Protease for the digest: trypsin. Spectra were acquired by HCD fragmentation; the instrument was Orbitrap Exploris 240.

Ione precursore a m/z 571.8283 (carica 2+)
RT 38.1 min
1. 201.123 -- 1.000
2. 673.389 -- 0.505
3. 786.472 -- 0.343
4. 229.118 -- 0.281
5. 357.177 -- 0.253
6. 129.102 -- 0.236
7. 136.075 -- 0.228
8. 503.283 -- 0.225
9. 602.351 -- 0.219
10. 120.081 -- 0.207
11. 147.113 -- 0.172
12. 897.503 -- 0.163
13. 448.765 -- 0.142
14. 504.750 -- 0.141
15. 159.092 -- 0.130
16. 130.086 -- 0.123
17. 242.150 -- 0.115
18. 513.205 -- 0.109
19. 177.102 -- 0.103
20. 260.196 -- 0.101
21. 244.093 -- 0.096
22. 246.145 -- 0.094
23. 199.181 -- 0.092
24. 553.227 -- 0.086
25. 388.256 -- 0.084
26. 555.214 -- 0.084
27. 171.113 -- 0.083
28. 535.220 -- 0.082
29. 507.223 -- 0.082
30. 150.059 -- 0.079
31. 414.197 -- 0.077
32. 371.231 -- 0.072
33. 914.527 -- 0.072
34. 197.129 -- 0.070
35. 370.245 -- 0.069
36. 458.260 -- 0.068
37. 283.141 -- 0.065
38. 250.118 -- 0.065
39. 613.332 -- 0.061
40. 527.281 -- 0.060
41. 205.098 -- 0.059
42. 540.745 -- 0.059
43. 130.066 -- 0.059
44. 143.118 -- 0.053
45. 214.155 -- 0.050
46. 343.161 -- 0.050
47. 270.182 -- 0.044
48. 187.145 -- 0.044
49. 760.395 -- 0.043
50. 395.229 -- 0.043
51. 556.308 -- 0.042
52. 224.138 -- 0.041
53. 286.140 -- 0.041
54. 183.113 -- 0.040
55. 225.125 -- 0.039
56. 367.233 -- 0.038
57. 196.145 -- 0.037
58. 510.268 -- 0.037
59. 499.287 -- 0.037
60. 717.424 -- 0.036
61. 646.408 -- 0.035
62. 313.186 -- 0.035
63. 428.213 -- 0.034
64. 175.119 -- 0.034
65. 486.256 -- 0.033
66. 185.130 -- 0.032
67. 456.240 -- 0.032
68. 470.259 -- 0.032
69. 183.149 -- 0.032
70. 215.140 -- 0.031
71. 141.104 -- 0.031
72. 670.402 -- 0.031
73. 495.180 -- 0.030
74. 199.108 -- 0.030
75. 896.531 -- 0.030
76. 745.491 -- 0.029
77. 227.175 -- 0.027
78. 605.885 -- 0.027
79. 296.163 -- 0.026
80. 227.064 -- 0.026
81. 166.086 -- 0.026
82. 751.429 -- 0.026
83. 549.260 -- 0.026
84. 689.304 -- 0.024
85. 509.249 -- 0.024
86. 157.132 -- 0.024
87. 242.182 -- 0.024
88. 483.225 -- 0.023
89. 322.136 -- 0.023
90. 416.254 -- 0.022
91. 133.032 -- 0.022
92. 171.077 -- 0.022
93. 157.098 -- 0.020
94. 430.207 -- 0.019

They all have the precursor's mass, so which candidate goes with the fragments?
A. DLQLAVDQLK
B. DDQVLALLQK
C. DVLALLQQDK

The answer is A. The b and y ions that match come to 11 for A, 2 for B and 1 for C.

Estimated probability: 99%
Interpreted peaks:
129.10: y1-H2O
130.09: y1-NH3
143.12: internal AV-CO
147.11: y1
157.13: internal LA-CO
171.11: internal AV
185.13: internal LA
201.12: a2
214.16: internal LQ-CO
229.12: b2
242.15: internal LQ
244.09: internal DQ
260.20: y2
286.14: internal AVD
313.19: internal QLA
343.16: internal VDQ
357.18: b3
370.25: y3-H2O
371.23: y3-NH3
388.26: y3
414.20: internal AVDQ
448.77: y8-H2O²⁺
470.26: b4
486.26: y4-NH3
503.28: y4
602.35: y5
673.39: y6
786.47: y7
897.50: y8-NH3
914.53: y8